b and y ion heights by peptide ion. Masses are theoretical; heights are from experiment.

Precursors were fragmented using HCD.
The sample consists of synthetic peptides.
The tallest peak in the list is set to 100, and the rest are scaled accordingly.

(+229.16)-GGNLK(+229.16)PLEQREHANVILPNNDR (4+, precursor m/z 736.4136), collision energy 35
175.119	95	y1+
287.192	3	b1+
290.146	3	y2+
308.146	8	y5++
404.189	3	y3+
458.256	5	b3+
464.803	77	b5++
513.329	3	b6++
517.984	10	b10+++
518.232	5	y4+
560.998	10	b11+++
569.871	8	b7++
571.340	5	b4+
606.684	21	b12+++
615.284	67	y5+
630.363	18	b13+++
634.392	51	b8++
668.378	100	b14+++
701.401	97	b15+++
728.369	49	y6+
739.095	77	b16+++
776.790	46	b17+++
791.438	8	y18+++
829.133	5	y19+++
838.435	49	y14++
841.453	46	y7+
847.155	5	b19+++
902.956	5	y15++
923.512	56	b21+++
940.521	15	y8+
959.498	5	y16++
1002.063	13	b14++
1008.024	64	y17++
1051.597	15	b15++
1054.564	21	y9+
1108.139	26	b16++
1125.601	15	y10+
1164.681	13	b17++
1262.660	10	y11+
1391.703	3	y12+

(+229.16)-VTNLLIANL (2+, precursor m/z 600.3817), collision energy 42
132.102	2	y1+
246.145	7	y2+
317.182	1	y3+
329.239	10	b1+
430.286	6	b2+
544.329	66	b3+
657.413	100	b4+
770.497	55	b5+
883.581	5	b6+
954.619	1	b7+

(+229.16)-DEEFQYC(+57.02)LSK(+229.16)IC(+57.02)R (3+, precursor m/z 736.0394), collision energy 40
175.119	69	y1+
335.150	21	y2+
345.197	73	b1+
403.249	4	y4++
446.765	6	y5++
448.234	14	y3+
474.240	48	b2+
503.307	7	y6++
583.323	6	y7++
603.282	100	b3+
664.854	6	y8++
728.884	4	y9++
750.351	43	b4+
802.418	7	y10++
805.492	4	y4+
866.939	3	y11++
878.409	39	b5+
879.942	4	b10++
892.524	11	y5+
931.461	5	y12++
936.484	1	b11++
1005.608	7	y6+
1016.500	8	b12++
1041.473	11	b6+
1165.638	13	y7+
1201.503	6	b7+
1328.702	10	y8+
1401.619	3	b9+
1456.760	4	y9+
1603.829	2	y10+

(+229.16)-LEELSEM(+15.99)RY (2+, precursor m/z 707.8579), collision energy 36
182.081	8	y1+
338.182	14	y2+
343.254	50	b1+
472.297	42	b2+
485.218	15	y3+
601.339	91	b3+
617.321	6	b8++
714.424	63	b4+
801.456	66	b5+
814.376	4	y6+
930.498	100	b6+
943.419	2	y7+
1072.462	5	y8+
1077.534	2	b7+

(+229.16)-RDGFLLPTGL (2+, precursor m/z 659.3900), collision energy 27
132.102	1	y1+
189.123	5	y2+
290.171	5	y3+
386.271	3	b1+
387.224	100	y4+
409.740	4	b5++
466.282	42	b6++
500.308	9	y5+
501.298	12	b2+
514.808	19	b7++
565.332	40	b8++
593.843	28	b9++
705.388	2	b4+
817.482	3	y8+
818.472	10	b5+
931.556	61	b6+

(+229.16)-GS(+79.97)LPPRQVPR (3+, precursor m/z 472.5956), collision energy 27
175.119	13	y1+
272.172	3	y2+
287.192	1	b1+
371.240	1	y3+
376.730	4	y6++
425.256	100	y7++
454.190	9	b2+
481.798	37	y8++
499.299	3	y4+
523.273	2	b7++
567.274	6	b3+
572.807	6	b8++

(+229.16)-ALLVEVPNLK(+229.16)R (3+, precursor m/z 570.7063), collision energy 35
175.119	13	y1+
301.207	12	b1+
323.234	4	y3++
414.291	10	b2+
428.782	15	y5++
478.316	100	y6++
527.375	16	b3+
542.837	3	y7++
592.372	6	y8++
626.444	12	b4+
648.914	6	y9++
705.456	7	y10++
755.486	29	b5+
768.500	6	b10++
854.555	6	b6+
856.557	7	y5+
955.625	1	y6+
1084.668	2	y7+
1183.736	1	y8+

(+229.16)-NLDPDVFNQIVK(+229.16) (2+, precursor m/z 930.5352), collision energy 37
344.213	31	b1+
376.276	36	y1+
457.297	14	b2+
475.344	24	y2+
572.324	100	b3+
588.428	11	y3+
669.377	1	b4+
716.487	6	y4+
784.404	31	b5+
830.530	8	y5+
883.472	15	b6+
977.598	9	y6+
1030.541	7	b7+
1076.667	10	y7+
1144.584	7	b8+
1191.693	2	y8+
1272.642	9	b9+
1288.746	31	y9+
1385.726	4	b10+
1403.773	4	y10+
1484.795	3	b11+
1516.857	2	y11+

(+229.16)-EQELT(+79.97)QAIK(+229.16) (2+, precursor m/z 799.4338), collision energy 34
359.213	36	b1+
376.276	100	y1+
487.271	24	b2+
489.360	25	y2+
560.397	24	y3+
616.314	48	b3+
688.456	27	y4+
729.398	22	b4+
1109.508	4	b7+
1222.592	3	b8+

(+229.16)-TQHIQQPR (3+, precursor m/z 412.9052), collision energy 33
175.119	19	y1+
272.172	21	y2+
298.671	38	b3++
331.218	18	b1+
355.213	4	b4++
400.230	15	y3+
419.243	4	b5++
459.276	100	b2+
528.289	76	y4+
596.335	50	b3+
641.373	41	y5+
778.432	3	y6+